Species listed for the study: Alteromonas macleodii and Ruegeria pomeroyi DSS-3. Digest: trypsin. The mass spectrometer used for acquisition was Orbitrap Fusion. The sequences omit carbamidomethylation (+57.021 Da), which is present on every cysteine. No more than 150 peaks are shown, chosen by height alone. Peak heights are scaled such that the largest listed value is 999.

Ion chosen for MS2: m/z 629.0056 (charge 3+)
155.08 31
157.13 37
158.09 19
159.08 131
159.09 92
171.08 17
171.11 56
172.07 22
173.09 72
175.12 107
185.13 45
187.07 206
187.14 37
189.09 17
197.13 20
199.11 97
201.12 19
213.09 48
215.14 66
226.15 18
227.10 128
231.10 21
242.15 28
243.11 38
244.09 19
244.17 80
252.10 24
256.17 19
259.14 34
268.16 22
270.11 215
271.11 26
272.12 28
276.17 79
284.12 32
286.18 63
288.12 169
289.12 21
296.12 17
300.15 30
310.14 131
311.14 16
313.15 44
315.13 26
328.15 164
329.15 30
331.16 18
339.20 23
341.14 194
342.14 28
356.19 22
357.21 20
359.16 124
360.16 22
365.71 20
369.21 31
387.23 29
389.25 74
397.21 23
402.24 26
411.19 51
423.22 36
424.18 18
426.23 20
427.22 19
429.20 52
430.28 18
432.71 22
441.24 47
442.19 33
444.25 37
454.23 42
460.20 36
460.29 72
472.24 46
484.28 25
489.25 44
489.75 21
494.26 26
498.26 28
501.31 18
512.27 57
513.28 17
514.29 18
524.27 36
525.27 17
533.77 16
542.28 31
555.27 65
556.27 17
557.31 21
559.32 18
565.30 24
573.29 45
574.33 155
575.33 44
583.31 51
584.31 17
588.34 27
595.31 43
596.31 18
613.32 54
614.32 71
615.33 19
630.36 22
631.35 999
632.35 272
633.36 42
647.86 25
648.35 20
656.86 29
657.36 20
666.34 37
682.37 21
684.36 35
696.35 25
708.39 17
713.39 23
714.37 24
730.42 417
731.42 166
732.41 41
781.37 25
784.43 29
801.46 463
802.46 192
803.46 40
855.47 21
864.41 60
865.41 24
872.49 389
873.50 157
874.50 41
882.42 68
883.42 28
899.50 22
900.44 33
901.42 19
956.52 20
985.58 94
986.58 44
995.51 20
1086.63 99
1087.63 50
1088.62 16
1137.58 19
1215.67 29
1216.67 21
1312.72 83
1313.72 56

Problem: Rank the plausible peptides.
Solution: GETAITPETLAAVGNALTR
How sure: confident, 99%

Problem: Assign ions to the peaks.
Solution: 155.08 internal TA-H2O | 157.13 internal AI-CO | 158.09 y1-NH3 | 159.08 a2 | 171.11 internal AV | 172.07 internal GN | 173.09 internal TA | 175.12 y1 | 185.13 internal AI | 187.07 b2 | 187.14 internal IT-CO | 197.13 internal IT-H2O | 199.11 internal TP | 213.09 internal ET-H2O | 215.14 internal IT | 227.10 internal PE | 231.10 internal ET | 242.15 internal AAV | 243.11 internal GNA | 256.17 internal LAA | 259.14 y2-NH3 | 268.16 internal TAI-H2O | 270.11 b3-H2O | 271.11 b3-H2O isotope | 276.17 y2 | 286.18 internal TAI | 288.12 b3 | 289.12 b3 isotope | 310.14 internal TPE-H2O | 311.14 internal TPE-H2O isotope | 328.15 internal TPE | 329.15 internal TPE isotope | 331.16 a4 | 341.14 b4-H2O | 357.21 internal TLAA | 359.16 b4 | 360.16 b4 isotope | 365.71 y7++ | 387.23 internal TAIT | 389.25 y3 | 429.20 internal TPET | 441.24 internal ITPE | 444.25 a5 | 454.23 b5-H2O | 460.29 y4 | 472.24 b5 | 512.27 internal PETLA | 513.28 internal PETLA isotope | 555.27 b6-H2O | 556.27 b6-H2O isotope | 557.31 y5-NH3 | 573.29 b6 | 574.33 y5 | 575.33 y5 isotope | 583.31 internal PETLAA | 584.31 internal PETLAA isotope | 614.32 y6-NH3 | 615.33 y6-NH3 isotope | 631.35 y6 | 632.35 y6 isotope | 633.36 y6 2nd isotope | 647.86 y13-H2O++ | 648.35 y13-NH3++ | 656.86 y13++ | 657.36 y13++ isotope | 713.39 y7-NH3 | 730.42 y7 | 731.42 y7 isotope | 781.37 b8-H2O | 784.43 y8-NH3 | 801.46 y8 | 802.46 y8 isotope | 803.46 y8 2nd isotope | 855.47 y9-NH3 | 872.49 y9 | 873.50 y9 isotope | 874.50 y9 2nd isotope | 882.42 b9-H2O | 883.42 b9-H2O isotope | 900.44 b9 | 985.58 y10 | 986.58 y10 isotope | 995.51 b10-H2O | 1086.63 y11 | 1087.63 y11 isotope | 1137.58 b12-H2O | 1215.67 y12 | 1216.67 y12 isotope | 1312.72 y13 | 1313.72 y13 isotope

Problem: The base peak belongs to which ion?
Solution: The ion at m/z 631.35 is y6, corresponding to the last 6 residues (GNALTR), charge 1+.

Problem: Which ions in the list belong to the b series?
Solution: b2, b3, b4, b5, b6 and b9.